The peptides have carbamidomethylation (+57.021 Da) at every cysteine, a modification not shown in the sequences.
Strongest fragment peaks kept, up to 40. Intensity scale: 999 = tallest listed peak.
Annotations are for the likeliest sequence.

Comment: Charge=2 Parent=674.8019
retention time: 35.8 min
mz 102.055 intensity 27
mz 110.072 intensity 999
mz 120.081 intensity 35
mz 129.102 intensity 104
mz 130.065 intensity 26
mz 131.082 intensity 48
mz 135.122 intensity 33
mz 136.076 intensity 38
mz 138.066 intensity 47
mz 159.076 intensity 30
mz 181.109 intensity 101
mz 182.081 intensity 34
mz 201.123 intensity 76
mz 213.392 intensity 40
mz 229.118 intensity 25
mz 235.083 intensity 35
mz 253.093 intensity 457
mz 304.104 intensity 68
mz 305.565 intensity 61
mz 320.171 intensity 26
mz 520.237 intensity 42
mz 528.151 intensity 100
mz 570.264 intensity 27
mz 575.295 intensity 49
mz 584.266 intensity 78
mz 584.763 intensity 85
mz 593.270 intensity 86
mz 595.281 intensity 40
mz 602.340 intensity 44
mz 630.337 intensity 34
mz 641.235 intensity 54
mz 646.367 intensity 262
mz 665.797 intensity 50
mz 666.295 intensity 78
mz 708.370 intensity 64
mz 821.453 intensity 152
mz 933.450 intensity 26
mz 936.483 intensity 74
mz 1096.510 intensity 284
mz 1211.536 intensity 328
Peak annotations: 182.081 -> y1+ +Y | 595.281 -> y4+ +REQ | 708.370 -> y5+ +L | 821.453 -> y6+ +L | 936.483 -> y7+ +D | 1096.510 -> y8+ +C | 1211.536 -> y9+ +D | 253.093 -> b2+ +HD | 528.151 -> b4+ +CD | 641.235 -> b5+ +L | 520.237 -> b8++ +LRE | 584.266 -> b9++ +Q | 235.083 -> b2-H2O+ | 665.797 -> p-H2O++ | 666.295 -> p-NH3++ | 201.123 -> internal-DL-CO | 229.118 -> internal-DL | 102.055 -> imm. E | 110.072 -> imm. H | 136.076 -> imm. Y | 584.763 -> b9++ isotope
Call: HDCDLLREQY, high
Precursor mass error: +1.1 ppm; Backbone bonds with an ion: 8 of 9; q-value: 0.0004; Residues the ladder does not order: R7-E8

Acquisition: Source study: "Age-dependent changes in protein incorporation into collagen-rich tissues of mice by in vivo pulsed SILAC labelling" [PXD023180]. Species sampled: Mus musculus. Recorded for this sample: treatment: pulsed SILAC heavy lysine diet. Protease: trypsin. Peptide fragmentation: HCD.